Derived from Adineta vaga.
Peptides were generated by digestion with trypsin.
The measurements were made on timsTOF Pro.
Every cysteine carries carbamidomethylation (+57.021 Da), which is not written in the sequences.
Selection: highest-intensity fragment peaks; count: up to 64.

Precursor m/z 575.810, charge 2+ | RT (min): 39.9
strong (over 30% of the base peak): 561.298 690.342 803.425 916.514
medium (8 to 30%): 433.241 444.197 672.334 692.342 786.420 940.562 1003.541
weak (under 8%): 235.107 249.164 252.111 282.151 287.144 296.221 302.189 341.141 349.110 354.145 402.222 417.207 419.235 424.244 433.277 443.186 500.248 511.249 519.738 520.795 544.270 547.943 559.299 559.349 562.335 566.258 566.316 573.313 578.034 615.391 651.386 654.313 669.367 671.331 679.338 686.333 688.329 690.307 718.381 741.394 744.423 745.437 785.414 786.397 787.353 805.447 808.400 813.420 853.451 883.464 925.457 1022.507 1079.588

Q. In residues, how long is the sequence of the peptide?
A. 10 residues long.

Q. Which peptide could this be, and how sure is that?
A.
#1 FSLLEQNATK [0.99]

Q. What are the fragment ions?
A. 433.241 = y4, 561.298 = y5, 690.342 = y6, 803.425 = y7, 916.514 = y8, 1003.541 = y9, 235.107 = b2, 718.381 = b6, 544.270 = y5-NH3, 672.334 = y6-H2O, 785.414 = y7-H2O, 786.397 = y7-NH3, 443.186 = internal EQNA

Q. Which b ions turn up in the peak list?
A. b2 and b6.

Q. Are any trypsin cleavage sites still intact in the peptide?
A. Zero missed sites.

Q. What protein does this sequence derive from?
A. Nucleolar protein 58 (EDS130_LOCUS23563, A0A814TZ03, Adineta ricciae), residues 391 to 400 (not unique: other genes encoding it, 5).

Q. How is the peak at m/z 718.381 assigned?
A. m/z 718.381: b6, the first 6 residues (FSLLEQ), charge 1+.